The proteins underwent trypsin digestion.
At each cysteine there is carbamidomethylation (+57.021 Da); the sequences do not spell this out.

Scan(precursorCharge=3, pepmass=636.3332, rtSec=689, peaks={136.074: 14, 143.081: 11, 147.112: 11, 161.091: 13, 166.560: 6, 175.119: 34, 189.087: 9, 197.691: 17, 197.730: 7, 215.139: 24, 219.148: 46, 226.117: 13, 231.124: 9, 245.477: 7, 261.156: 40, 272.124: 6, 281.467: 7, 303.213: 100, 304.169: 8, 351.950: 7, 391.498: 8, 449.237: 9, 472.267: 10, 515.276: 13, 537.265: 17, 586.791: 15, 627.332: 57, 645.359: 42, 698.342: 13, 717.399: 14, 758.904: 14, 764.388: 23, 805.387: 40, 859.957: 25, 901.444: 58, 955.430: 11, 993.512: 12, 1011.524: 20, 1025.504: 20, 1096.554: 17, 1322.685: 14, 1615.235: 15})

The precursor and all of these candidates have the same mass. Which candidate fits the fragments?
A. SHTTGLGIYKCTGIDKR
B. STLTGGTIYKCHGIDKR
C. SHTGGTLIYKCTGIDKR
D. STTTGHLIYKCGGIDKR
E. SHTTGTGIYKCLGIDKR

D, peptide STTTGHLIYKCGGIDKR. b and y ions matched: 3 for A, 4 for B, 3 for C, 9 for D and 2 for E.

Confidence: high, 99%
Fragment ions: Y immonium at 136.074, a2 at 161.091, y1 at 175.119, b2 at 189.087, b3-H2O at 272.124, y2 at 303.213, y6 at 645.359, b7 at 698.342, y13^2 at 758.904, y7 at 805.387, y15^2 at 859.957, y9 at 1096.554